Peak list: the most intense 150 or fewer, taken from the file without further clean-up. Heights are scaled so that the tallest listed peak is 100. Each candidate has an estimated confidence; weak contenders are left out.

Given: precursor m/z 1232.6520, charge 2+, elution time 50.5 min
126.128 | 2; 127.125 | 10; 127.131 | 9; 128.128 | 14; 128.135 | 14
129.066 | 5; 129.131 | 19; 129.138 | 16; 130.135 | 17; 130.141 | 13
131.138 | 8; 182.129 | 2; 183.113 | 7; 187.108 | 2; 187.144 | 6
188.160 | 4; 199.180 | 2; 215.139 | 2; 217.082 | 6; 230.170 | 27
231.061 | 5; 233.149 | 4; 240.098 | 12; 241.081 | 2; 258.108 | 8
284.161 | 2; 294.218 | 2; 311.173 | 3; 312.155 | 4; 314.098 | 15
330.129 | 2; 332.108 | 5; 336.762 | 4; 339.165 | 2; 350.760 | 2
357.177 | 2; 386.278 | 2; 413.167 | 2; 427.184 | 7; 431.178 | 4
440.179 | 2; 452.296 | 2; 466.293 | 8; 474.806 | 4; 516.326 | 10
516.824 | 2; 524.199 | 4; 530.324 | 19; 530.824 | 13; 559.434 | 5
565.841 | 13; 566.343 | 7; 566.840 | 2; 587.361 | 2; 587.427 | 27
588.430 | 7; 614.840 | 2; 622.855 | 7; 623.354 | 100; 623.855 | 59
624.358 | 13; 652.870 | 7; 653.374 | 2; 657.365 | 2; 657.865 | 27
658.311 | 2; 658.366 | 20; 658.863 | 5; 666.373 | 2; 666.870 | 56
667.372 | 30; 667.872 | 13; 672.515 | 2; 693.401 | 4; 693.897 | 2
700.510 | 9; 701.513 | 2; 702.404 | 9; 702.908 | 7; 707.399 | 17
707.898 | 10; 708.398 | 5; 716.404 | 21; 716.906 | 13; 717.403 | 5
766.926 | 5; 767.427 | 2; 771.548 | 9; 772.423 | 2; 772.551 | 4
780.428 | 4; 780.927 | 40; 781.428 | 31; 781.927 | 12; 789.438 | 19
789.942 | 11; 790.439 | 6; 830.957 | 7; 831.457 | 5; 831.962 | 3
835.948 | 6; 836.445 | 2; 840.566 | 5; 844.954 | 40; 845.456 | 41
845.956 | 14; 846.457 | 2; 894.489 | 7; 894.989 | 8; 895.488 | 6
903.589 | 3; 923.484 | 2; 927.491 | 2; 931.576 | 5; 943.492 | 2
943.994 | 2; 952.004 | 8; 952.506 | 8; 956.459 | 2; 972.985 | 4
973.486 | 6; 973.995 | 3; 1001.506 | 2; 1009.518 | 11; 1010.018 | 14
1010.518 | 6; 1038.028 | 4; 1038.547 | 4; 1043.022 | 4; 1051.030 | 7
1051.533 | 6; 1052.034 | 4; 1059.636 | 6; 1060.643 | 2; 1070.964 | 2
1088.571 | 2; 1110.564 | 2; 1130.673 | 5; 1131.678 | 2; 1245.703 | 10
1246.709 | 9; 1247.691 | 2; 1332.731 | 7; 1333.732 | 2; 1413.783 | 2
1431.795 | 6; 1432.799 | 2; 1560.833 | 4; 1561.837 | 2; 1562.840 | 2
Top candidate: (+229.16)-K(+229.16)LAC(+57.02)QADSVEQVDDTILT
P(correct): 99%
Calculated mass: 2463.2933 Da; Matched intensity: 50%; Backbone bonds with an ion: 15 of 17; Protein: Stalled ribosome sensor GCN1 (Gcn1, E9PVA8); Protein positions: 2654-2671; Precursor neutral mass: 2463.289 Da
Fragment annotation:
| m/z | ion |
|---|---|
| 233.149 | y2 |
| 587.427 | b1 |
| 700.510 | b2 |
| 771.548 | b3 |
| 931.576 | b4 |
| 1059.636 | b5 |
| 1130.673 | b6 |
| 1245.703 | b7 |
| 1332.731 | b8 |
| 1431.795 | b9 |
| 716.404 | b9++ |
| 1560.833 | b10 |
| 780.927 | b10++ |
| 844.954 | b11++ |
| 894.489 | b12++ |
| 952.004 | b13++ |
| 1009.518 | b14++ |
| 215.139 | y2-H2O |
| 1413.783 | b9-H2O |
| 707.399 | b9-H2O++ |
| 835.948 | b11-H2O++ |
| 943.492 | b13-NH3++ |
| 1051.030 | b15-H2O++ |
| 559.434 | a1 |
| 672.515 | a2 |
| 903.589 | a4 |
| 314.098 | DDT-H2O internal |
| 330.129 | VDD internal |
| 332.108 | DDT internal |
| 339.165 | VEQ-H2O internal |
| 357.177 | VEQ internal |
| 431.178 | DSVE internal |
| 230.170 | tag ion |
| 126.128 | tag reporter |
| 127.125 | tag reporter |
| 127.131 | tag reporter |
| 128.128 | tag reporter |
| 128.135 | tag reporter |
| 129.131 | tag reporter |
| 129.138 | tag reporter |
| 130.135 | tag reporter |
| 130.141 | tag reporter |
| 131.138 | tag reporter |
| 588.430 | b1 isotope |
| 701.513 | b2 isotope |
| 707.898 | b9-H2O++ isotope |
| 708.398 | b9-H2O++ 2nd isotope |
| 716.906 | b9++ isotope |
| 717.403 | b9++ 2nd isotope |
| 772.551 | b3 isotope |
| 781.428 | b10++ isotope |
| 781.927 | b10++ 2nd isotope |
| 836.445 | b11-H2O++ isotope |
| 845.456 | b11++ isotope |
| 845.956 | b11++ 2nd isotope |
| 846.457 | b11++ 3rd isotope |
| 894.989 | b12++ isotope |
| 895.488 | b12++ 2nd isotope |
| 943.994 | b13-NH3++ isotope |
| 952.506 | b13++ isotope |
| 1010.018 | b14++ isotope |
| 1010.518 | b14++ 2nd isotope |
| 1051.533 | b15-H2O++ isotope |
| 1052.034 | b15-H2O++ 2nd isotope |
| 1060.643 | b5 isotope |
| 1131.678 | b6 isotope |
| 1246.709 | b7 isotope |
| 1333.732 | b8 isotope |
| 1432.799 | b9 isotope |
| 1561.837 | b10 isotope |
| 1562.840 | b10 2nd isotope |

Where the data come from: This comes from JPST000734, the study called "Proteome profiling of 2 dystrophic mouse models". The sample was sourced from Mus musculus. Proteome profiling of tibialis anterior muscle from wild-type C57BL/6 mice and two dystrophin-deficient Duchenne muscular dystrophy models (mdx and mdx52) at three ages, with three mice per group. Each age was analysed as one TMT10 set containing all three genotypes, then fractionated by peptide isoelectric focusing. Sample details: strain: C57BL/6 background; material: tibialis anterior muscle; health: mixed: healthy and Duchenne muscular dystrophy models; time: 16 weeks of age; multiplexed genotypes: wild type, mdx, mdx52 (3 mice each); fraction: IEF fraction 10. The peptides result from digestion with trypsin. Spectra were recorded on Q Exactive using HCD fragmentation.